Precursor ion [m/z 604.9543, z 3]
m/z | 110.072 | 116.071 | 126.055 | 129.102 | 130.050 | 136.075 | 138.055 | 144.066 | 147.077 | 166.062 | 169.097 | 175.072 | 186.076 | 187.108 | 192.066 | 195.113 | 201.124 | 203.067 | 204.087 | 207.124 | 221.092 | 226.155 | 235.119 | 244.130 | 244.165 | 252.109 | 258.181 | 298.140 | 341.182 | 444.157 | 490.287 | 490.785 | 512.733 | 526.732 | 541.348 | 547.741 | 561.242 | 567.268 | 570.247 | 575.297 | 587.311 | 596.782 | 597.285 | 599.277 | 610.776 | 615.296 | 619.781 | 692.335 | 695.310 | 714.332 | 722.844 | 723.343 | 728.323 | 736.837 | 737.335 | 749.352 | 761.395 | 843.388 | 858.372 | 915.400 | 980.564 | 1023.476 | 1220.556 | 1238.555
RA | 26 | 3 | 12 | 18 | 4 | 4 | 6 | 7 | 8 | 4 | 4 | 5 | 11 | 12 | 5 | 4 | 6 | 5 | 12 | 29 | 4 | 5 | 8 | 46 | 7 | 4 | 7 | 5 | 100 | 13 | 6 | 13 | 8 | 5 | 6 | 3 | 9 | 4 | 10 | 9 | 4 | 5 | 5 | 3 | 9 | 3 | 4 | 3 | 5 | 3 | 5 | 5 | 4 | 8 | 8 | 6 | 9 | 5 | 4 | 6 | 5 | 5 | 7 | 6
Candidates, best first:
1. DSINHQYGHSVPHPPQ	99%
Mods: none
Chemical formula: C79H113N25O25
Mass error: +3.9 ppm
Protein's organism: Diaphorina citri
Observed mass: 1811.841 Da
Order taken from the database: D1-S2, H5-Q6, P12-H13
Assigned peaks:
110.07 → immonium H
130.05 → y1-NH3
136.08 → immonium Y
147.08 → y1
169.10 → internal-SV-H2O
175.07 → a2
187.11 → internal-SV
195.11 → internal-PP
201.12 → internal-SI
203.07 → b2
207.12 → internal-PH-CO
221.09 → internal-YG
235.12 → internal-PH
244.13 → y2
252.11 → internal-NH
298.14 → b3-H2O
341.18 → y3
526.73 → b9^2+
561.24 → b10-H2O^2+
570.25 → b10^2+
575.30 → y5
599.28 → precursor-NH3^3+
610.78 → b11-H2O^2+
615.30 → y11-NH3^2+
619.78 → b11^2+
692.34 → y12^2+
695.31 → b6
728.32 → b13-NH3^2+
736.84 → b13^2+
737.34 → b13^2+ iso1
749.35 → y13^2+
761.40 → y7
858.37 → b7
915.40 → b8
1220.56 → b11-H2O
1238.56 → b11

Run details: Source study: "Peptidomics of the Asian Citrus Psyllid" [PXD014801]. The sample under study is from Diaphorina citri. Keep in mind that nobody digested this sample with a protease before measuring it. Run on Orbitrap Fusion Lumos.